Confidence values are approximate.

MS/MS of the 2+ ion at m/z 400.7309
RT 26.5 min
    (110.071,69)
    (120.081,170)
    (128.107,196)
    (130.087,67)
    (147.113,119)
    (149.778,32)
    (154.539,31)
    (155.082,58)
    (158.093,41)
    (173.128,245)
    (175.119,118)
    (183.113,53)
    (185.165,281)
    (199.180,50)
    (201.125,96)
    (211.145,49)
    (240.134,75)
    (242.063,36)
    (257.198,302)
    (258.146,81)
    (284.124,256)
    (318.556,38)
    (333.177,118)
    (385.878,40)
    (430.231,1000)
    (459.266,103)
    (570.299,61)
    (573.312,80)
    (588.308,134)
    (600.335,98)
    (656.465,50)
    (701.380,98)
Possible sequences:
1) VTGLPGEK	near certain
Mods: none | Molecular formula: C35H61N9O12 | Calculated monoisotopic mass: 799.4440 Da | Precursor mass error: +4.1 ppm | Backbone bonds with an ion: 6 of 7 | Protein: Signal peptidase I (HMPREF9195_00107, A0AA87NSA9) | Position in protein: 274-281 | Neutral mass: 799.447 Da | Order not shown by the fragments: G6-E7
Ion assignments:
130.087: y1-NH3
147.113: y1
155.082: int. PG
173.128: a2
183.113: b2-H2O
201.125: b2
211.145: int. LP
240.134: b3-H2O
258.146: b3
284.124: int. PGE
333.177: y3
430.231: y4
600.335: y6
701.380: y7

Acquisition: Sample conditions: material: cell pellet. Protease: trypsin. Spectrometer: Q Exactive.